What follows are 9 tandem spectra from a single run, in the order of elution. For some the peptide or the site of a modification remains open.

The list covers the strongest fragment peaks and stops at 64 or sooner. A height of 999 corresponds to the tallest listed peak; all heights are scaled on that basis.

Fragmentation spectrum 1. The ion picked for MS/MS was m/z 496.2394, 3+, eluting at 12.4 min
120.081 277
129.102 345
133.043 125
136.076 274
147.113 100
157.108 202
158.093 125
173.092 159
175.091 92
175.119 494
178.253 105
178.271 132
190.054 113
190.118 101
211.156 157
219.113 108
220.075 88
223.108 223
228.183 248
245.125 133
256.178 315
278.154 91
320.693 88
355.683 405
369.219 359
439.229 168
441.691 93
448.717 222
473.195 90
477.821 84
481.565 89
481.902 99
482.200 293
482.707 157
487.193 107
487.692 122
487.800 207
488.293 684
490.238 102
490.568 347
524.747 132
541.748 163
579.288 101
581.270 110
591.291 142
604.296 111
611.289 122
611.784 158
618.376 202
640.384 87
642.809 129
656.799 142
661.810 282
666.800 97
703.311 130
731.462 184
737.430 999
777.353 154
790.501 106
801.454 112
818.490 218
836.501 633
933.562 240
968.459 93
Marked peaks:
175.12 y1
439.23 y3
355.68 y5++
448.72 y7++
541.75 y9++
591.29 b5
777.35 b7
524.75 b9++
656.80 b11++
157.11 y1-H2O
158.09 y1-NH3
611.29 y10-NH3++
661.81 y11-NH3++
490.24 prec-H2O+++
490.57 prec-NH3+++
120.08 F immonium
136.08 Y immonium
Best candidate: FTRGEADRDTYR
Estimated confidence: probable
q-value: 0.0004
Measured neutral mass: 1485.696 Da
Probable co-eluting peptide: RVPPPALSR, charge 2, m/z 496.80; its peaks: b2 256.18, b6 618.38, y7 737.43, b8 818.49, y8 836.50

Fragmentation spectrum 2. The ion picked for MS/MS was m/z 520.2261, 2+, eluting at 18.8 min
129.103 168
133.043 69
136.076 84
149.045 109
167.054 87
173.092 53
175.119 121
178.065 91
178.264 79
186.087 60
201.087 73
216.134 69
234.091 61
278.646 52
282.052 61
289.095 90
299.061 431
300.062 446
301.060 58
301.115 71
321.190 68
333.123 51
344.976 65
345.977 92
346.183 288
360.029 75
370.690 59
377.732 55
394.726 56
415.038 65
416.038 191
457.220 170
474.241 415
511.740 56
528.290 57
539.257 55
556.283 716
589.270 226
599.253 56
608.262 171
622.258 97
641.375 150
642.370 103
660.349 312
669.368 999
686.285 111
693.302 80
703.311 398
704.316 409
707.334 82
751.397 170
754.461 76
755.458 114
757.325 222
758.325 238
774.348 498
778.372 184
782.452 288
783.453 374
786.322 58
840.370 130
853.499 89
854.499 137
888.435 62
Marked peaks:
175.12 y1
608.26 y4
707.33 y5
778.37 y6
333.12 b3
133.04 a1
234.09 a2
Best candidate: C[Carbamidomethyl]TAVLC[Carbamidomethyl]C[Carbamidomethyl]R
Estimated confidence: probable
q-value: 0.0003
Protein: Phospholipid-transporting ATPase 11C (Atp11c, Q9QZW0)
Taxon: Mus musculus
Measured neutral mass: 1038.438 Da
Probable co-eluting peptide: NGRVEIIANDQGNR, charge 3, m/z 519.27; its peaks: y3 346.18, y4 474.24, b5 556.28, y5 589.27, b6 669.37, y6 703.31, y7 774.35, b7 782.45

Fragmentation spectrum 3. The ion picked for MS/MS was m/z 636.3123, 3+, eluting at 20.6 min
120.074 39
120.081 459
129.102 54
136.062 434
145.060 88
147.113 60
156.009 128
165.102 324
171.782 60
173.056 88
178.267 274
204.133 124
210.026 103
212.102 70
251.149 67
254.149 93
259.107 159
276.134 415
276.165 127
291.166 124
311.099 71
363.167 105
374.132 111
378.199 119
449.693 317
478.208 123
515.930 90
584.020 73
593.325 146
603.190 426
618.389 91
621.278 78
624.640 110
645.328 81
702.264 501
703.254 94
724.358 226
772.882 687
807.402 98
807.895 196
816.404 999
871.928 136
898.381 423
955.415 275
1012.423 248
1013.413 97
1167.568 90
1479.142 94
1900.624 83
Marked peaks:
147.11 y1
204.13 y2
291.17 y3
378.20 y4
621.28 y6
645.33 y12++
724.36 y14++
772.88 y15++
816.40 y16++
276.13 b2
363.17 b3
129.10 y1-H2O
807.40 y16-H2O++
807.90 y16-NH3++
871.93 y17-NH3++
259.11 b2-NH3
145.06 int. SG
120.08 F immonium
Best candidate: FQSPGTQSSRPIQDSSGK
Estimated confidence: secure
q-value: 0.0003
Protein: Aldehyde dehydrogenase family 16 member A1 (Aldh16a1, Q571I9)
Taxon: Mus musculus
Measured neutral mass: 1905.915 Da

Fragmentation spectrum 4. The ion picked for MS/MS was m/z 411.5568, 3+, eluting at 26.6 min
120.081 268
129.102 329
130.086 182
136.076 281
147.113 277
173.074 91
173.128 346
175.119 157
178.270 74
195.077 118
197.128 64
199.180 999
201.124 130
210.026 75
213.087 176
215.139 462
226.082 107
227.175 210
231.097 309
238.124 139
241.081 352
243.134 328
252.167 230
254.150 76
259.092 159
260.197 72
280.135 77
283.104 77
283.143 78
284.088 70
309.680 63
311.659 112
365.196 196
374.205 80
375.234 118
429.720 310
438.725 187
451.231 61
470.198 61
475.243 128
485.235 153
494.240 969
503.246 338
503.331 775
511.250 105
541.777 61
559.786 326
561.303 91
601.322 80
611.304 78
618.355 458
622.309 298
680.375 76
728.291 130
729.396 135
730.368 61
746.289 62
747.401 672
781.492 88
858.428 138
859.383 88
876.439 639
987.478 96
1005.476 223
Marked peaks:
147.11 y1
260.20 y2
503.33 y4
252.17 y4++
618.36 y5
309.68 y5++
747.40 y6
374.21 y6++
876.44 y7
438.73 y7++
1005.48 y8
503.25 y8++
559.79 y9++
227.18 b2
129.10 y1-H2O
130.09 y1-NH3
601.32 y5-NH3
729.40 y6-H2O
730.37 y6-NH3
365.20 y6-H2O++
858.43 y7-H2O
429.72 y7-H2O++
987.48 y8-H2O
494.24 y8-H2O++
199.18 a2
215.14 int. LE-CO
231.10 int. EE-CO
241.08 int. EE-H2O
243.13 int. LE
259.09 int. EE
Best candidate: LLEEEDSRLK at M+1
Estimated confidence: probable
Measured neutral mass: 1231.649 Da (M+1 peak)

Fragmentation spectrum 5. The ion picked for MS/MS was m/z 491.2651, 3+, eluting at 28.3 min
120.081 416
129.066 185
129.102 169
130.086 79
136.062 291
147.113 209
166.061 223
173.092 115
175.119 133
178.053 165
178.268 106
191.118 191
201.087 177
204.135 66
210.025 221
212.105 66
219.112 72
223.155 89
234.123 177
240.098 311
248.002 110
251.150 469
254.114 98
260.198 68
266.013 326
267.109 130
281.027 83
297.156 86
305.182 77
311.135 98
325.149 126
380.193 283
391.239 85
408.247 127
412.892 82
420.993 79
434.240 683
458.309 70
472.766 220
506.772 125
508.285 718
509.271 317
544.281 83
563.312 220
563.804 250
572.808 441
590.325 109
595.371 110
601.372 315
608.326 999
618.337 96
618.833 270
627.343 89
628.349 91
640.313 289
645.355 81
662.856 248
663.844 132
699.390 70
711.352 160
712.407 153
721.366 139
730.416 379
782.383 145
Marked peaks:
175.12 y1
458.31 y4
595.37 y5
506.77 y8++
563.31 y9++
627.34 y10++
662.86 y11++
219.11 b2
618.34 y10-H2O++
618.83 y10-NH3++
191.12 a2
120.08 F immonium
Best candidate: FAQLC[Carbamidomethyl]EKHGILR
Estimated confidence: secure
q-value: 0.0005
Measured neutral mass: 1470.773 Da
Probable co-eluting peptide: IHEPIMLK, charge 2, m/z 490.78; its peaks: y1 147.11, b2 251.15, y2 260.20, b3 380.19, y3 391.24, y5 601.37, b6 721.37, y6 730.42

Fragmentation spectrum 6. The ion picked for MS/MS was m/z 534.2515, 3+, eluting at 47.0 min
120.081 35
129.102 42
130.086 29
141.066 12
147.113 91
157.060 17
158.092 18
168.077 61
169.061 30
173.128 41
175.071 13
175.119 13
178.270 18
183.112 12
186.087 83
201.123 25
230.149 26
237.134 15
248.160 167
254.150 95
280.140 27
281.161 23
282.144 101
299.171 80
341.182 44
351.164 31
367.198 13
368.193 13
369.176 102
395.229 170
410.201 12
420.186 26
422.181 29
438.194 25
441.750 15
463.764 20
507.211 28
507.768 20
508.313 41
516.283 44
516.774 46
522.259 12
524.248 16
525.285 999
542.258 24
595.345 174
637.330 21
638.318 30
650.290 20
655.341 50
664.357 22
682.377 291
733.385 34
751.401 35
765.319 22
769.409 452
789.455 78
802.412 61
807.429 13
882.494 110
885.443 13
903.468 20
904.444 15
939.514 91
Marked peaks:
175.12 y1
422.18 y3
650.29 y5
765.32 y6
158.09 b2++
368.19 b6++
410.20 b7-NH3++
Best candidate: WKVYGTTDDLC[Carbamidomethyl]SR
Estimated confidence: probable
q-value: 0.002
Protein: Macrophage mannose receptor 1 (Mrc1, Q61830)
Taxon: Mus musculus
Measured neutral mass: 1599.733 Da
Probable co-eluting peptide: QGLSSSIFTK, charge 2, m/z 534.29; its peaks: y1 147.11, b2 186.09, y2 248.16, b3 299.17, y3 395.23, y4 508.31, y5 595.35, y6 682.38, y7 769.41, y8 882.49, y9 939.51

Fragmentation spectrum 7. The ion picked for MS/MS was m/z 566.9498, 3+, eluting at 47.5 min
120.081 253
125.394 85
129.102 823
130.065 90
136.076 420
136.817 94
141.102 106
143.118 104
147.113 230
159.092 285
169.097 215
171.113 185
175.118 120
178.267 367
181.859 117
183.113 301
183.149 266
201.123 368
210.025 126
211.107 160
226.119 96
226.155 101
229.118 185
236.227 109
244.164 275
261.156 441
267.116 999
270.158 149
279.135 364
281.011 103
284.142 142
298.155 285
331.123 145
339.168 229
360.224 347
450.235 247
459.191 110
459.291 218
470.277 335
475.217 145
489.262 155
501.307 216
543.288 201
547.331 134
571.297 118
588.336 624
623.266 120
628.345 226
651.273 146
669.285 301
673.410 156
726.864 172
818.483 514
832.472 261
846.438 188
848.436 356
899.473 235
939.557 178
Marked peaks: -
Best candidate: none found
Measured neutral mass: 1697.828 Da

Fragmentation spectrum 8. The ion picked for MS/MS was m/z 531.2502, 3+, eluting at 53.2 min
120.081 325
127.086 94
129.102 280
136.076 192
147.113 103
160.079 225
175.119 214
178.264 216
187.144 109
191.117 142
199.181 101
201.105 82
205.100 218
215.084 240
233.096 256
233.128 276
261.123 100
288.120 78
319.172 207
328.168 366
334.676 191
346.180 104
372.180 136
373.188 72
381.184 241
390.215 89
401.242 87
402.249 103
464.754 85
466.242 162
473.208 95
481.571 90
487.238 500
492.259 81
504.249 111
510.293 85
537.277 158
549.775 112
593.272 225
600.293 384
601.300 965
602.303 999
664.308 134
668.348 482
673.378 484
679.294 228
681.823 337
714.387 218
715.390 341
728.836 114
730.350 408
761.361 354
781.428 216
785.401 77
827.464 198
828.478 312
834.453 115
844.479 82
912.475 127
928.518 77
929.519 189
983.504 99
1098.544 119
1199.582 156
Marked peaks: -
Best candidate: unknown
Measured neutral mass: 1590.729 Da
Part of the spectrum fits: MTILPPMEK, charge 2, m/z 530.28; its peaks: y1 147.11, b2 233.10, b3 346.18, y4 504.25, y5 601.30, y6 714.39, y7 827.46, y8 928.52

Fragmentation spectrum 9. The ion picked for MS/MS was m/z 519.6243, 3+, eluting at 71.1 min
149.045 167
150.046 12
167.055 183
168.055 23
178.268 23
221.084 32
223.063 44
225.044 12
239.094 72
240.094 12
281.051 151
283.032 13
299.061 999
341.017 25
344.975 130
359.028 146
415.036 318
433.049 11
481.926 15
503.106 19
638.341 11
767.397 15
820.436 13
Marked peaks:
820.44 y6
481.93 y13+++
638.34 b7
Best candidate: LPAADVAVFHTFLR
Estimated confidence: uncertain
Measured neutral mass: 1555.851 Da

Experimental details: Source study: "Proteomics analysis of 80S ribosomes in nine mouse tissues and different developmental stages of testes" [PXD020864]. Organism: Mus musculus. Recorded for this sample: material: liver; time: adult; extract: 80S ribosome (monosome) proteins. Proteins were proteolysed with trypsin. Note that the data were acquired on Orbitrap Fusion Lumos with HCD fragmentation.